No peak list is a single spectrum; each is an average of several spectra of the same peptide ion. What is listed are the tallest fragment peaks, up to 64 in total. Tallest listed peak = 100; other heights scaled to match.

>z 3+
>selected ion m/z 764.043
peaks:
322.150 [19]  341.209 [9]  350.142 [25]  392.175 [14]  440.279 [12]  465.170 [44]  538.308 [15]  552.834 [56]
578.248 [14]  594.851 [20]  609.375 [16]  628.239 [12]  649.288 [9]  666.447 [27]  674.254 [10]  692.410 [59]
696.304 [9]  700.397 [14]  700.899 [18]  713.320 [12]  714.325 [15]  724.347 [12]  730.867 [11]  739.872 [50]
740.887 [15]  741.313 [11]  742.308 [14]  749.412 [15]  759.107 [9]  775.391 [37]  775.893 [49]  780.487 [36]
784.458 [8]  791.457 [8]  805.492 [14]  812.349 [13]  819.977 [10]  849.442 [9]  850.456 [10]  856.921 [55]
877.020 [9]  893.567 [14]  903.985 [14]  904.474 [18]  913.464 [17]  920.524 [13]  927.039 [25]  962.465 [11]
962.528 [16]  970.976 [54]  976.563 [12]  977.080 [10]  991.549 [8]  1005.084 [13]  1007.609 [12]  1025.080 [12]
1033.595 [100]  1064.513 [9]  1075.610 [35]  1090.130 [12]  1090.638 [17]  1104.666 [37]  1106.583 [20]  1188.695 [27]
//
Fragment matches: 322.150 is a2; 350.142 is b2; 392.175 is int(DLY); 465.170 is b3; 578.248 is b4; 692.410 is y6; 713.320 is a5; 730.867 is y14-H2O(2+); 739.872 is y14(2+); 741.313 is b5; 775.391 is y15(2+); 775.893 is y15(2+) iso1; 805.492 is y7; 812.349 is b6; 856.921 is y16(2+); 913.464 is y17(2+); 920.524 is y8; 962.465 is y18-NH3(2+); 970.976 is y18(2+); 991.549 is y9; 1106.583 is y10
First choice: YWDLYAGDSLDADLPGHLLR (confidence 0.99)
Mods: none
Theoretical neutral mass: 2289.1066 Da
Intensity explained: 41%
Bond coverage: 10 of 19

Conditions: This sample is of Zea mays origin. Fragmentation: CID.